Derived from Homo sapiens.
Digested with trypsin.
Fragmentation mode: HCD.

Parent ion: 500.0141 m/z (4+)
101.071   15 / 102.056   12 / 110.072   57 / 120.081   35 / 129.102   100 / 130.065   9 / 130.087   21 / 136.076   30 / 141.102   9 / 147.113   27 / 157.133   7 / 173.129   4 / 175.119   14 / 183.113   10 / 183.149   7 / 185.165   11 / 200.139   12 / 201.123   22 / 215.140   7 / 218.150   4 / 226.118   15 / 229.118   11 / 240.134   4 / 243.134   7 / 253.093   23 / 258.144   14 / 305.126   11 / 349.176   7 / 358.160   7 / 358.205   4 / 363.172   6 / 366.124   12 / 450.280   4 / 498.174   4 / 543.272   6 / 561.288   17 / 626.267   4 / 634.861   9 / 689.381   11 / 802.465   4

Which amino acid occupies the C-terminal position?
Lysine, symbol K.

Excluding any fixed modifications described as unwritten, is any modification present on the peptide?
No, there is none to report.

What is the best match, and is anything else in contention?
HDMNKVLDLELKGDIEK 99%

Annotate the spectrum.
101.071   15 unassigned / 102.056   12 imm E / 110.072   57 imm H / 120.081   35 unassigned / 129.102   100 y1-H2O / 130.065   9 unassigned / 130.087   21 y1-NH3 / 136.076   30 unassigned / 141.102   9 unassigned / 147.113   27 y1 / 157.133   7 unassigned / 173.129   4 unassigned / 175.119   14 unassigned / 183.113   10 unassigned / 183.149   7 unassigned / 185.165   11 unassigned / 200.139   12 unassigned / 201.123   22 unassigned / 215.140   7 unassigned / 218.150   4 unassigned / 226.118   15 unassigned / 229.118   11 unassigned / 240.134   4 unassigned / 243.134   7 unassigned / 253.093   23 b2 / 258.144   14 y2-H2O / 305.126   11 b5-NH3 2+ / 349.176   7 unassigned / 358.160   7 internal DLE / 358.205   4 unassigned / 363.172   6 b6 2+ / 366.124   12 b3-H2O / 450.280   4 unassigned / 498.174   4 b4 / 543.272   6 y5-H2O / 561.288   17 y5 / 626.267   4 b5 / 634.861   9 unassigned / 689.381   11 y6 / 802.465   4 y7

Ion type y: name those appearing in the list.
y1, y5, y6 and y7.

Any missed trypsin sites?
2; cleavage was missed after K5 and K12.